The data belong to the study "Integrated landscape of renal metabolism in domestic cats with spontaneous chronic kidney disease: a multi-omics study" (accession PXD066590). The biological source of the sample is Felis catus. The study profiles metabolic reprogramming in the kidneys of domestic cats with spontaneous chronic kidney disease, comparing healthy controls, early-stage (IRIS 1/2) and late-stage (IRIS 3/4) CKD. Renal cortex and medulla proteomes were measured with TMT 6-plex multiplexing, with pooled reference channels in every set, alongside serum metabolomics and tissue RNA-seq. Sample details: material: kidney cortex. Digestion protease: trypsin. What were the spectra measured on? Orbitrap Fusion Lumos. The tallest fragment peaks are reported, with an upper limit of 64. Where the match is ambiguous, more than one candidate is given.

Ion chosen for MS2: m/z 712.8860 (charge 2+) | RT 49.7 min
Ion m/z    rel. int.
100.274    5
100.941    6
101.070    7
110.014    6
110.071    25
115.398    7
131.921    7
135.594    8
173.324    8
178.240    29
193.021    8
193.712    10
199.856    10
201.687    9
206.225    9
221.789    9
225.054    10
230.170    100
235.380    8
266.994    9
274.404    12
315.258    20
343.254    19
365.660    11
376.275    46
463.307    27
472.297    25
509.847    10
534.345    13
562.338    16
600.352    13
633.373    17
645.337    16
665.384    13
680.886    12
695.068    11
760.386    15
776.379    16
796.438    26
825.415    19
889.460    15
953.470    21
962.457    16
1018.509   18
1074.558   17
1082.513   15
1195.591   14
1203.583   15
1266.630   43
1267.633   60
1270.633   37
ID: [TMT6plex]-LEQC[Carbamidomethyl]MASK[TMT6plex] (99%)
Mods: a TMT 6/10/11-plex tag on the N-terminus, carbamidomethylation on C4 and a TMT 6/10/11-plex tag on K8 | Share of listed intensity explained: 40% | Bond coverage: 7 of 7 | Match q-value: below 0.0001 | Species: Felis catus | Precursor neutral mass: 1423.757 Da
Peak identities: 230.17 intact tag, 376.28 y1, 463.31 y2, 472.30 b2, 953.47 y6, 315.26 a1, 343.25 b1, 825.42 y5, 962.46 b6, 760.39 b4, 1082.51 y7, 665.38 y4, 600.35 b3, 534.35 y3, 101.07 imm Q
Likely co-fragmented peptide: [TMT6plex]-TGQEMIEANHYAADK[TMT6plex] [z=3] - 562.34 y3, 633.37 y4, 645.34 b4, 776.38 b5, 796.44 y5, 889.46 b6, 1018.51 b7, 1203.58 b9